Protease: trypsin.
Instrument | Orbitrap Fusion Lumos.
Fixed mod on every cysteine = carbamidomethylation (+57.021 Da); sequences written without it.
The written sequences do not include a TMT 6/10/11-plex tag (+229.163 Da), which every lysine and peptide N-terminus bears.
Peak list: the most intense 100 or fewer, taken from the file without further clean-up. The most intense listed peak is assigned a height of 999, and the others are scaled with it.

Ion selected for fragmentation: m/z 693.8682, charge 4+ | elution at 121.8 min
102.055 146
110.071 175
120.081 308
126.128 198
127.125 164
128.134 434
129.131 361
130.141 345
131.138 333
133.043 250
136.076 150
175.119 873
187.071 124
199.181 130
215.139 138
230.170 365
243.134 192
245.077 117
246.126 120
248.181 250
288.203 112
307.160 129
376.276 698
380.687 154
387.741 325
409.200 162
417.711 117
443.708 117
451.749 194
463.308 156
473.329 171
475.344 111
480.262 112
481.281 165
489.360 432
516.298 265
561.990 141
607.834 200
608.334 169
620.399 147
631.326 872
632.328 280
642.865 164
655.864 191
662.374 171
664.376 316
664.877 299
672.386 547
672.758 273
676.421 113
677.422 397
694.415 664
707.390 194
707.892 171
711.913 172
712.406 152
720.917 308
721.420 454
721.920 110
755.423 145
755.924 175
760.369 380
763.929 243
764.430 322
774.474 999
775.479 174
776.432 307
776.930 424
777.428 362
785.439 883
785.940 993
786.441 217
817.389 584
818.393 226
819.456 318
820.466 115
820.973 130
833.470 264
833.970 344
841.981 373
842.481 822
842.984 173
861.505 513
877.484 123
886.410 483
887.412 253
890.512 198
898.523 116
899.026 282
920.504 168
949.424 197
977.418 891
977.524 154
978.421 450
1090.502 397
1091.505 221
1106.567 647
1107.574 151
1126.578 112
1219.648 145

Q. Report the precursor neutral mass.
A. 2771.444 Da. Working: subtract the proton mass 1.00728 from the m/z, then multiply by 4.

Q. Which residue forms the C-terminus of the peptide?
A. Arginine (R).

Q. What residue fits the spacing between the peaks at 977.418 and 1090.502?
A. A gap of 113.084 fits leucine or isoleucine (L/I), residue mass 113.084.

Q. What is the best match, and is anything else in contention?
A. GAGTDEGCLIEILASRTPEEIRR (very strong, 99%)

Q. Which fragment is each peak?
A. 102.055 imm E; 126.128 reporter ion; 127.125 reporter ion; 128.134 reporter ion; 129.131 reporter ion; 130.141 reporter ion; 131.138 reporter ion; 133.043 imm C(cam); 175.119 y1+; 230.170 cleaved tag; 516.298 b4+; 607.834 y10++; 608.334 y10++ 13C; 631.326 b5+; 632.328 b5+ 13C; 655.864 y11-NH3++; 664.376 y11++; 664.877 y11++ 13C; 711.913 y12-H2O++; 712.406 y12-NH3++; 720.917 y12++; 721.420 y12++ 13C; 721.920 y12++ 13C2; 760.369 b6+; 776.432 y13-H2O++; 776.930 y13-NH3++; 777.428 y13-NH3++ 13C; 785.439 y13++; 785.940 y13++ 13C; 786.441 y13++ 13C2; 817.389 b7+; 818.393 b7+ 13C; 833.470 y14-NH3++; 833.970 y14-NH3++ 13C; 841.981 y14++; 898.523 y15++; 949.424 a8+; 977.418 b8+; 978.421 b8+ 13C; 1090.502 b9+; 1091.505 b9+ 13C
Further peaks fit a co-eluting peptide: VTNGAFTGEISPGMIK, charge 3, m/z 694.06; its peaks: 376.276 y1+; 489.360 y2+; 620.399 y3+; 672.386 b5+; 677.422 y4+; 774.474 y5+; 819.456 b6+; 861.505 y6+; 920.504 b7+; 977.524 b8+; 1106.567 b9+; 1219.648 b10+